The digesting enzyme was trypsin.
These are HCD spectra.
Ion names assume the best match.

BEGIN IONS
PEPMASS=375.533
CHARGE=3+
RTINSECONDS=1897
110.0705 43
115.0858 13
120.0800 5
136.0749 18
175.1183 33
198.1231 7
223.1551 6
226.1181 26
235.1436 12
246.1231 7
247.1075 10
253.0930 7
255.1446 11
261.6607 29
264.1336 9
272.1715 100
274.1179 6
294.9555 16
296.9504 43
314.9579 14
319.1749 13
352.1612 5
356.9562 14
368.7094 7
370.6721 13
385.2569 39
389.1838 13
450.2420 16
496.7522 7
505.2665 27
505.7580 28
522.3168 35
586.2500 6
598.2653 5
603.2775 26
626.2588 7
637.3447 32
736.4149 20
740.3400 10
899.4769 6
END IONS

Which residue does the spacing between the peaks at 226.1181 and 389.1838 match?
A residue mass of 163.0633, that of tyrosine (Y), matches the observed gap of 163.0657.

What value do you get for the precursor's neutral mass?
That works out to 1123.577 Da: (m/z − 1.00728) × 3.

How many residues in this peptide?
9 residues.

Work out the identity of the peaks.
110.07: immonium H
136.07: immonium Y
175.12: y1
198.12: a2
226.12: b2
253.09: internal DH
255.14: y2-NH3
261.66: y4(2+)
272.17: y2
319.17: y5(2+)
352.16: internal VDH
368.71: y6(2+)
370.67: b6(2+)
385.26: y3
389.18: b3
450.24: y7(2+)
505.27: y8-H2O(2+)
505.76: y8-NH3(2+)
522.32: y4
586.25: b5-NH3
603.28: b5
637.34: y5
736.41: y6
740.34: b6
899.48: y7

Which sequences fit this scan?
PQYVDHIPR - near certain, 99%

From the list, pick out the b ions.
b2, b3, b5 and b6.

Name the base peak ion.
Identity of m/z 272.1715: y2 - the last 2 residues (PR), charge 1+.

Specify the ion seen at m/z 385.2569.
m/z 385.2569 is labelled y3, which refers to the last 3 residues (IPR), charge 1+.